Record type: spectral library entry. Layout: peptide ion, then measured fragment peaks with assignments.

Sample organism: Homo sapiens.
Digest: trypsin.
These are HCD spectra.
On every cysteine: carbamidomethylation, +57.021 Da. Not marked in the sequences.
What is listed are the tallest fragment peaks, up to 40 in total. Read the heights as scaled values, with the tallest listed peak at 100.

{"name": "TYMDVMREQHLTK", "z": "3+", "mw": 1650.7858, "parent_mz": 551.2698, "mz": [129.102, 136.076, 147.113, 165.076, 173.129, 201.124, 219.113, 237.123, 248.160, 265.118, 338.218, 361.246, 447.751, 472.284, 491.333, 500.229, 514.227, 531.965, 533.270, 561.806, 570.771, 571.319, 574.666, 600.381, 628.824, 685.342, 694.346, 702.444, 703.442, 715.414, 740.925, 757.438, 775.878, 860.435, 861.490, 890.380, 894.480, 1027.444, 1122.615, 1140.522], "int": [17, 17, 10, 7, 25, 8, 6, 100, 20, 15, 28, 8, 8, 7, 34, 13, 15, 6, 6, 16, 8, 14, 22, 32, 23, 8, 68, 12, 15, 9, 6, 6, 17, 6, 11, 11, 9, 16, 7, 12], "assignment": ["y1-H2O", "imm. Y", "y1", "", "", "", "", "a2", "y2", "b2", "", "y3", "", "", "", "", "", "", "", "", "", "", "", "", "y10 2+", "y11-H2O 2+", "y11 2+", "", "", "", "", "", "y12 2+", "", "", "", "y7-NH3", "", "", ""]}
ID confidence: 99%

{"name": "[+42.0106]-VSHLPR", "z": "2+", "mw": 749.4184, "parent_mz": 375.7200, "mz": [110.072, 114.092, 120.081, 129.103, 130.087, 136.076, 142.087, 147.114, 158.093, 175.120, 179.094, 183.114, 185.166, 197.104, 207.088, 208.073, 211.109, 223.158, 225.099, 251.152, 255.145, 261.662, 272.141, 272.173, 272.201, 276.168, 287.009, 289.006, 296.173, 305.178, 320.173, 338.184, 357.068, 366.178, 367.251, 385.258, 515.334, 522.318, 537.279, 609.350], "int": [43, 48, 27, 18, 4, 12, 14, 5, 12, 73, 13, 11, 22, 18, 11, 12, 4, 11, 63, 19, 19, 53, 5, 90, 5, 4, 10, 4, 4, 41, 12, 30, 18, 18, 4, 100, 4, 39, 32, 90], "assignment": ["imm. H", "a1", "", "", "", "", "b1", "", "y1-NH3", "y1", "", "", "", "internal SH-CO", "internal SH-H2O", "", "b2-H2O", "internal HL-CO", "internal SH", "internal HL", "y2-NH3", "y4 2+", "", "y2", "", "", "", "", "y5-H2O 2+", "y5 2+", "", "a3", "", "b3", "", "y3", "", "y4", "", "y5"]}
ID confidence: 90%